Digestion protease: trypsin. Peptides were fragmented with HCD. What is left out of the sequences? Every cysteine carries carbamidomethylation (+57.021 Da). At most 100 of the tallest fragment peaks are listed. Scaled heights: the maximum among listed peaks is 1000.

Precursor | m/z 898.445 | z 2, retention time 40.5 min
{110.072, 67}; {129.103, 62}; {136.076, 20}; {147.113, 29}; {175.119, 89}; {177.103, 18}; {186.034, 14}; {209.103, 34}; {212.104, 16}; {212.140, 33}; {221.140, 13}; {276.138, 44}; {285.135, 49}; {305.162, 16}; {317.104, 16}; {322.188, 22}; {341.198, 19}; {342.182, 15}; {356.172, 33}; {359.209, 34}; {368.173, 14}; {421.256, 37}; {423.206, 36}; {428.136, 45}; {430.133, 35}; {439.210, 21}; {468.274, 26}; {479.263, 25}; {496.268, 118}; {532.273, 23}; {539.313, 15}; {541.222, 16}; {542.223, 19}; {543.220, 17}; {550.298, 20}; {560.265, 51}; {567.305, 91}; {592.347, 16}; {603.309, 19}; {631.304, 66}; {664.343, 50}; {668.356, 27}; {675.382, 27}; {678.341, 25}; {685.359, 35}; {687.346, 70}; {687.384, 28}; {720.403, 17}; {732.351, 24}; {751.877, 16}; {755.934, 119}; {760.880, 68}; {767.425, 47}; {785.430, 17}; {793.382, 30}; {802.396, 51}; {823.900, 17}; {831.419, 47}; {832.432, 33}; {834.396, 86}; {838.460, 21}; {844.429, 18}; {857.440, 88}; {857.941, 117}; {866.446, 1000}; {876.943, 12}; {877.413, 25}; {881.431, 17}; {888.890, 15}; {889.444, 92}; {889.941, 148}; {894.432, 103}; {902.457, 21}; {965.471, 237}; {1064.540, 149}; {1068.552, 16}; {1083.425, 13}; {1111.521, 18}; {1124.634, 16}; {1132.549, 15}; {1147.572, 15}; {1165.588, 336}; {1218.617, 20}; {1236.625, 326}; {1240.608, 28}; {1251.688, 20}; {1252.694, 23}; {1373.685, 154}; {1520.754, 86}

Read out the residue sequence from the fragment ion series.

The precursor's neutral mass is 1794.875 Da, given m/z 898.445 and charge 2+.

Stepping through the y ions from the C-terminus, beginning from water plus a proton (19.018):
y1 175.119: +156.101 = R
y2 322.188: +147.069 = F
y3 421.256: +99.068 = V
y4 550.298: +129.042 = E
y5 664.343: +114.045 = N
y6 793.382: +129.039 = E
y7 894.432: +101.050 = T
y8 965.471: +71.039 = A
y9 1064.540: +99.069 = V
y10 1165.588: +101.048 = T
y11 1236.625: +71.037 = A
y12 1373.685: +137.060 = H
y13 1520.754: +147.069 = F
Gap from the last y ion to MH+: 275.13 = possibly F + Q, or K + M(+15.99)

From a start of one proton (1.007), the b ions read from the N-terminal end:
b2 276.138: +275.131 = possibly F + Q, or K + M(+15.99)
b3 423.206: +147.068 = F
b4 560.265: +137.059 = H
b5 631.304: +71.039 = A
b6 732.351: +101.047 = T
b7 831.419: +99.068 = V
b8 902.457: +71.038 = A
b10 1132.549: +230.092 = possibly E + T, or M + V

So far the sequence reads [gap 275.131]FHATVATENEVFR, with masses in place of the unread parts.

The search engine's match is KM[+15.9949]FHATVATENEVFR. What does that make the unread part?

275.131 = KM[+15.9949] (calculated 275.130)
The peptide's calculated mass is 1794.872 Da.

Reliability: 99%
Annotated peaks:
y1 +R 175.119
y2 +F 322.188
y3 +V 421.256
y4 +E 550.298
y5 +N 664.343
y6 +E 793.382
y7 +T 894.432
y8 +A 965.471
y9 +V 1064.540
y10 +T 1165.588
y11 +A 1236.625
y12 +H 1373.685
y12++ 687.346
y13 +F 1520.754
y13++ 760.880
y14++ +M[+15.9949] 834.396
b2 +KM[+15.9949] 276.138
b3 +F 423.206
b4 +H 560.265
b5 +A 631.304
b6 +T 732.351
b7 +V 831.419
b8 +A 902.457
b10 +TE 1132.549
y2-NH3 305.162
y7-NH3 877.413
y7-NH3++ 439.210
y10-H2O 1147.572
y11-H2O 1218.617
y12-H2O++ 678.341
y13-H2O++ 751.877
y14-CH4SO++ 802.396
b2-CH4SO 212.140
b3-CH4SO 359.209
b4-CH4SO 496.268
b5-CH4SO 567.305
b6-CH4SO 668.356
b7-CH4SO 767.425
b8-CH4SO 838.460
b10-CH4SO 1068.552
a4 532.273
a5 603.309
parent-CH4SO++ 866.446
parent-H2O++ 889.444
internal HA 209.103
internal FH 285.135
internal FHA 356.172
immonium H 110.072
parent-H2O++ M+1 889.941